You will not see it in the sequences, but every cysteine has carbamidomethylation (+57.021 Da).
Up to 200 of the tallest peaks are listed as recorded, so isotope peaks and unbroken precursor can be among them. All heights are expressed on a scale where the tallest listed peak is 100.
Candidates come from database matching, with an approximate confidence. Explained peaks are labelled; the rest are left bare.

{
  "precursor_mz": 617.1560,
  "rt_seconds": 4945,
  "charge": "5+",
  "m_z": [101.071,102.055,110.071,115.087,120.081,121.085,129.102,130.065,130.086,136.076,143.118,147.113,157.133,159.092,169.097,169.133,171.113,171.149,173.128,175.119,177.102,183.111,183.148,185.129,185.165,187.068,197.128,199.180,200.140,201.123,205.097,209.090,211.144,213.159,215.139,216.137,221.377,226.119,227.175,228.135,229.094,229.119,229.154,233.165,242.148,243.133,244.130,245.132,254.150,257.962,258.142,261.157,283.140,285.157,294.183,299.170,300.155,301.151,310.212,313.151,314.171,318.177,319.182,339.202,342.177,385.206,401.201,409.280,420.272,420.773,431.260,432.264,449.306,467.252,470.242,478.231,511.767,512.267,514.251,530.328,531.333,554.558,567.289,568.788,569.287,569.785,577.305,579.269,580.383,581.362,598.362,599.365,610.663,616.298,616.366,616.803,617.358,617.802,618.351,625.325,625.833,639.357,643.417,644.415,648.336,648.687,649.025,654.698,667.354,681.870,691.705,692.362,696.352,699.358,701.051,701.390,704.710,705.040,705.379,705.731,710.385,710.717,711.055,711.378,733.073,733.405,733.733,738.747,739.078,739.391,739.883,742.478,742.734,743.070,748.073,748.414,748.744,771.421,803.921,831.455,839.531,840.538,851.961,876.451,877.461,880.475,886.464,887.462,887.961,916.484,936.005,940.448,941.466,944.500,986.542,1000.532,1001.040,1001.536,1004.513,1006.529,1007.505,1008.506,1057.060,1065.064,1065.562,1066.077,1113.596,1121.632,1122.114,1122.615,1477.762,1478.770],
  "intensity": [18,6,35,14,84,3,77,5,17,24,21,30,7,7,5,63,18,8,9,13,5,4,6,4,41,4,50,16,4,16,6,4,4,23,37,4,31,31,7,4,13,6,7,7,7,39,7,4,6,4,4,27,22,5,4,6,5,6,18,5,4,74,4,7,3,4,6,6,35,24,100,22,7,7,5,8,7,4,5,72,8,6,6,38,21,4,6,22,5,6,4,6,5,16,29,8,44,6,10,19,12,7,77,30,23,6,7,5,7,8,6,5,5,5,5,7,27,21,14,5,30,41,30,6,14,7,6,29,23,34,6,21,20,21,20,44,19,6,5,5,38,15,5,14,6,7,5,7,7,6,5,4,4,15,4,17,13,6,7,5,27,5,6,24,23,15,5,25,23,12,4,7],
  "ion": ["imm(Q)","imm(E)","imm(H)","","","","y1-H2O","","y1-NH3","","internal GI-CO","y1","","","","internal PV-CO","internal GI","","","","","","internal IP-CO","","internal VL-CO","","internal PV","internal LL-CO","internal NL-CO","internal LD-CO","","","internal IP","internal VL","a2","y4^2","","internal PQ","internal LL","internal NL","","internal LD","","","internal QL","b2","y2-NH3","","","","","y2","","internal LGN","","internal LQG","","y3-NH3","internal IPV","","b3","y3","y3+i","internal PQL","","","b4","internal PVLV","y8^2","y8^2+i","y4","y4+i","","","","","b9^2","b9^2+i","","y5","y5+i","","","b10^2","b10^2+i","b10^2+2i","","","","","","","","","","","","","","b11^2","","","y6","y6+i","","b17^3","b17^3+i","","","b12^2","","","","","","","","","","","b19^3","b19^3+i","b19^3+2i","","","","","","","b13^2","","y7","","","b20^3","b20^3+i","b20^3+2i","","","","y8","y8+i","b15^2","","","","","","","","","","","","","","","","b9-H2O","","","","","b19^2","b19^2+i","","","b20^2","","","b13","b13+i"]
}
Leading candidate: IEASKNELHNLLDKPQLQGIPVLVLGNK as its M+1 isotope [0.90]
Theoretical neutral mass: 3079.7394 Da; Explained intensity: 60%; Protein: ADP-ribosylation factor-like protein 8A (ARL8A, Q96BM9); Protein positions: 104-131; Species: Homo sapiens

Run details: The sample under study is from Homo sapiens. Experimental condition: material: liver tissue; method: LC-MS/MS, Q Exactive HF. Digestion was done with trypsin. Tandem mass spectra were obtained by HCD.